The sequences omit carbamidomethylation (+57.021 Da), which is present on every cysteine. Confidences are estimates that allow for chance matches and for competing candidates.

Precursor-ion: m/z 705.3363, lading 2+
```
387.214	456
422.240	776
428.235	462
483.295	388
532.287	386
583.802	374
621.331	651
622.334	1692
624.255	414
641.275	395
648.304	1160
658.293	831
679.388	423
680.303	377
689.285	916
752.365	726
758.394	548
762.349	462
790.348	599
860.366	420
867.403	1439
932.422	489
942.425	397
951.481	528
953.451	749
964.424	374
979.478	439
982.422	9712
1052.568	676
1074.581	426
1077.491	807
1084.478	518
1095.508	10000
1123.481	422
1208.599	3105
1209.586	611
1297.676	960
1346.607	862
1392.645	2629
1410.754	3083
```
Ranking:
#1 NSILDDMAQFQK: secure
Modifications: none
Molecular formula: C60H96N16O21S
Theoretical neutral mass: 1408.6657 Da
Precursor error: -5.4 ppm
Intensity explained: 61%
Bonds covered: 9 of 11
Organism: Periconia digitata
Observed mass: 1408.658 Da
Assignments:
```
387.214	456 (?)
422.240	776 (y3)
428.235	462 (?)
483.295	388 (?)
532.287	386 (y4-H2O)
583.802	374 (?)
621.331	651 (y5)
622.334	1692 (?)
624.255	414 (?)
641.275	395 (b6-NH3)
648.304	1160 (y11++)
658.293	831 (b6)
679.388	423 (?)
680.303	377 (?)
689.285	916 (?)
752.365	726 (y6)
758.394	548 (?)
762.349	462 (?)
790.348	599 (?)
860.366	420 (b8)
867.403	1439 (y7)
932.422	489 (?)
942.425	397 (?)
951.481	528 (?)
953.451	749 (?)
964.424	374 (y8-H2O)
979.478	439 (?)
982.422	9712 (y8)
1052.568	676 (?)
1074.581	426 (?)
1077.491	807 (y9-H2O)
1084.478	518 (?)
1095.508	10000 (y9)
1123.481	422 (?)
1208.599	3105 (y10)
1209.586	611 (?)
1297.676	960 (?)
1346.607	862 (?)
1392.645	2629 (?)
1410.754	3083 (?)
```

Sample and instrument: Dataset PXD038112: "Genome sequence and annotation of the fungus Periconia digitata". Sample species: Periconia digitata. Recorded for this sample: strain: Y3 (CNCM I-4278); material: mycelium. Proteins were proteolysed with trypsin. Mass spectrometer used: timsTOF Pro.